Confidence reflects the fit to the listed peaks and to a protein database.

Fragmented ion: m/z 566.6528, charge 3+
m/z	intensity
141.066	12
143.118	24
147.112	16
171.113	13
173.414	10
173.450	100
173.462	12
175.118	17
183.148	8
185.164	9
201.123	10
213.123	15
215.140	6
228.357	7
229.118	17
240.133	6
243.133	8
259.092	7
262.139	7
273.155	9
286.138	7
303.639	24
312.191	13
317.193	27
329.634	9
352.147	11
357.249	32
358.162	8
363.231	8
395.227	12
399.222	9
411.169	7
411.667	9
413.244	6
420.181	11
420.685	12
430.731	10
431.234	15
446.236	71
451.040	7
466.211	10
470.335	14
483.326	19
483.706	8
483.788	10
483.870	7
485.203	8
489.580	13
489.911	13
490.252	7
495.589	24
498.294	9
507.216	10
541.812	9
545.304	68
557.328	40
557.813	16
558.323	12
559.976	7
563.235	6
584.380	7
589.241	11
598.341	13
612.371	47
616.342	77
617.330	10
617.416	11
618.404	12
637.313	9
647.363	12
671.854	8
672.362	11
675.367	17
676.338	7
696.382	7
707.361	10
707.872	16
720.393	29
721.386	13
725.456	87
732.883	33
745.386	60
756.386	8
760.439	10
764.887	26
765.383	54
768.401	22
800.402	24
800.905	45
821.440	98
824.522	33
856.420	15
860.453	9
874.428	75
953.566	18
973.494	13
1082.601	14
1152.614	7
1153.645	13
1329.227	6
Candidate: KVVGVEIVEEAVEAAR (99%)
Mods: none
Calculated mass: 1696.9359 Da
Share of listed intensity explained: 37%
Protein's organism: [Clostridium] asparagiforme
Precursor neutral mass: 1696.937 Da
Stretches of unproven order: K1-V5
Assignments: 175.12 y1 +R | 317.19 y3 +AA | 446.24 y4 +E | 545.30 y5 +V | 273.16 y5^2 | 616.34 y6 +A | 745.39 y7 +E | 874.43 y8 +E | 973.49 y9 +V | 483.33 b5 | 612.37 b6 +E | 725.46 b7 +I | 363.23 b7^2 | 824.52 b8 +V | 953.57 b9 +E | 1082.60 b10 +E | 541.81 b10^2 | 1153.65 b11 +A | 856.42 y8-18 | 584.38 a6 | 286.14 internal GVE | 358.16 internal VEE | 399.22 internal GVEI

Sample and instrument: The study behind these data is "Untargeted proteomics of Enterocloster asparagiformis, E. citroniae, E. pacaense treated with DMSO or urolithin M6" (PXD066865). The sample: material: cell lysate; treatment: vehicle (DMSO); time: 4 h. Protein cleavage by trypsin. These spectra were measured on Orbitrap Fusion.